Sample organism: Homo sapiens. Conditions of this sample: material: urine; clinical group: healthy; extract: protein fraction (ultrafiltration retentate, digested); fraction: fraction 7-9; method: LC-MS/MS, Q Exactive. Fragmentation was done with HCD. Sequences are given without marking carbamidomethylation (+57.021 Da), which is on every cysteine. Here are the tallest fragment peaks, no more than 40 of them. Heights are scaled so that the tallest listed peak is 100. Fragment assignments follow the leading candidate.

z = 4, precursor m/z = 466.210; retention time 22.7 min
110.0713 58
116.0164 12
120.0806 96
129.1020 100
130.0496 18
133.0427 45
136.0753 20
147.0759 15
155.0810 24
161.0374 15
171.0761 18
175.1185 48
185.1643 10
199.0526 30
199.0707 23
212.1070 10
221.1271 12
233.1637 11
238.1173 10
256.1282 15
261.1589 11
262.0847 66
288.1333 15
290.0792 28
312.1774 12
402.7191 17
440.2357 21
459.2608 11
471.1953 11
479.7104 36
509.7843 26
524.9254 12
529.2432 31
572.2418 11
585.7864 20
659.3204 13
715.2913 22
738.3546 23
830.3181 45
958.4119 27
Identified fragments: 175.1185 is y1 +R; 312.1774 is y2 +H; 440.2357 is y3 +Q; 715.2913 is y5 +CD; 830.3181 is y6 +D; 958.4119 is y7 +K; 479.7104 is y7++; 529.2432 is y8++ +V; 585.7864 is y9++ +L; 659.3204 is y10++ +F; 738.3546 is y12++ +GT; 524.9254 is y13+++ +P; 290.0792 is b2 +CE; 212.1070 is y3-NH3++; 471.1953 is y7-NH3++; 133.0427 is a1; 262.0847 is a2; 155.0810 is PG internal; 233.1637 is FL-CO internal; 238.1173 is PGT-H2O internal; 256.1282 is PGT internal; 261.1589 is FL internal; 110.0713 is immonium H; 120.0806 is immonium F
Likeliest peptide: CEPGTFLVKDCDQHR
Assignment confidence: very likely
Mods: only the fixed ones
Elemental formula: C77H120N24O26S2
Share of listed intensity explained: 66%
Bond coverage: 11 of 14
From protein: CD27 antigen (CD27, P26842)
Protein positions: 43-57
Species: Homo sapiens
Order not shown by the fragments: C1-E2, G4-T5, C11-D12